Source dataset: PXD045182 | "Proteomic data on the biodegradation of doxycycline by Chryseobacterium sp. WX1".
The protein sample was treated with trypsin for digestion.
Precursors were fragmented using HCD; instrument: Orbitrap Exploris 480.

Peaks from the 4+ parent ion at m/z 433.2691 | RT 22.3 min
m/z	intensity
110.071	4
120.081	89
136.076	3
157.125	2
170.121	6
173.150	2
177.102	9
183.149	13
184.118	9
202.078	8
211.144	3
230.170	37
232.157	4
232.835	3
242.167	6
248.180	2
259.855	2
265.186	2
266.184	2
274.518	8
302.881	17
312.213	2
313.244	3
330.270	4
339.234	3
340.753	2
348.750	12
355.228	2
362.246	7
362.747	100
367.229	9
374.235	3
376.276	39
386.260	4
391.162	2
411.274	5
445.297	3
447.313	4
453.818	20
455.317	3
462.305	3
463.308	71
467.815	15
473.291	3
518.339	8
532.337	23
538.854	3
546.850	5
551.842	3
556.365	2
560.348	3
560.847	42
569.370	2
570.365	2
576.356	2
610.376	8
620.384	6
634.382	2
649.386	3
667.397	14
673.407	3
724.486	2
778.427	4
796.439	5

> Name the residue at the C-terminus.
Lysine, symbol K.

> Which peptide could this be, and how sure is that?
{"(tmt)-HK(tmt)PIEGFSK(tmt)": 0.99}

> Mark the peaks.
376.276 is y1, 463.308 is y2, 232.157 is y2++, 610.376 is y3, 667.397 is y4, 796.439 is y5, 367.229 is b1, 184.118 is b1++, 724.486 is b2, 362.747 is b2++, 242.167 is b2+++, 411.274 is b3++, 274.518 is b3+++, 467.815 is b4++, 312.213 is b4+++, 532.337 is b5++, 355.228 is b5+++, 560.847 is b6++, 374.235 is b6+++, 634.382 is b7++, 445.297 is y2-H2O, 649.386 is y4-H2O, 778.427 is y5-H2O, 551.842 is b6-H2O++, 339.234 is a1, 183.149 is PI-CO internal, 211.144 is PI internal, 455.317 is K(tmt)P internal, 110.071 is imm. H, 120.081 is imm. F, 230.170 is whole tag